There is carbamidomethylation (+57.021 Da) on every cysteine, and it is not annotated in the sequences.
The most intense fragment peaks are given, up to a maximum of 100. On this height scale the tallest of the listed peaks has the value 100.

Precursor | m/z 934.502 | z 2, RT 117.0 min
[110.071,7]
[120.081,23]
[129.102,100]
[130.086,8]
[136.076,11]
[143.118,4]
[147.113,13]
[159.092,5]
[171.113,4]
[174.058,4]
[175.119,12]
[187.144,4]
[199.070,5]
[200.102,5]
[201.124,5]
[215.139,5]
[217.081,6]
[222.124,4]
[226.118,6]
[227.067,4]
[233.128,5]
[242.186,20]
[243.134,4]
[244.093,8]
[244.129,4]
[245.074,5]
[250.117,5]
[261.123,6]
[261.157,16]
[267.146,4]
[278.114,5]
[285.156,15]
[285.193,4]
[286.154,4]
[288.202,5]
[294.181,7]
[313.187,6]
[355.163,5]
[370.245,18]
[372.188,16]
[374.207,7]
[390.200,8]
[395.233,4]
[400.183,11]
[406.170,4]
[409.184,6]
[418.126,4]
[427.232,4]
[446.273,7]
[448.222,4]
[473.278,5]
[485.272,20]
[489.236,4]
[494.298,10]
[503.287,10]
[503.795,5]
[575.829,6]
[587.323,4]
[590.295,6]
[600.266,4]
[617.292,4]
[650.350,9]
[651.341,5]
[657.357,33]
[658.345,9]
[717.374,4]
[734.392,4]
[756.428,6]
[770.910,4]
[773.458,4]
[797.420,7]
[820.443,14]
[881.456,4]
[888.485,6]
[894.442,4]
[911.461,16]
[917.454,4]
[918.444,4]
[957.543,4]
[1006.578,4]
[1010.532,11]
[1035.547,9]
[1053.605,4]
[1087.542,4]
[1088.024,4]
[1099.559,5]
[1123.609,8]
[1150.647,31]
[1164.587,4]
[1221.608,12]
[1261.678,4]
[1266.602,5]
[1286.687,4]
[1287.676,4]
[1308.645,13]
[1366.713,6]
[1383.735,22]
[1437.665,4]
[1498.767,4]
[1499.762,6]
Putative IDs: {"LKQDPYLVNFFLENK": "almost certain, 99%"}
Modified residues: none; Theoretical neutral mass: 1866.9880 Da; Explained intensity: 47%; Bonds covered: 13 of 14; From protein: FHF complex subunit HOOK interacting protein 2A (Fhip2a, Q8CDM8); Organism: Mus musculus
Peak labels: immonium F = 120.081 | y(1)-H2O = 129.102 | y(1)-NH3 = 130.086 | immonium Y = 136.076 | y(1) = 147.113 | b(2) = 242.186 | y(2)-NH3 = 244.129 | y(2) = 261.157 | b(3) = 370.245 | y(3)-H2O = 372.188 | int PYL = 374.207 | y(3) = 390.200 | int NFF = 409.184 | int PYLV = 473.278 | b(4) = 485.272 | int DPYL = 489.236 | y(4) = 503.287 | int PYLVN = 587.323 | y(5) = 650.350 | int PYLVNF = 734.392 | y(6) = 797.420 | y(7)-NH3 = 894.442 | y(7) = 911.461 | b(8) = 957.543 | y(8) = 1010.532 | y(9) = 1123.609 | y(10) = 1286.687 | y(11)-NH3 = 1366.713 | y(11) = 1383.735 | y(12) = 1498.767 | y(12) M+1 = 1499.762

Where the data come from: The sample was sourced from Mus musculus. Digestion enzyme: trypsin. The peptide ions were fragmented by HCD; the mass spectrometer was Orbitrap Exploris 480.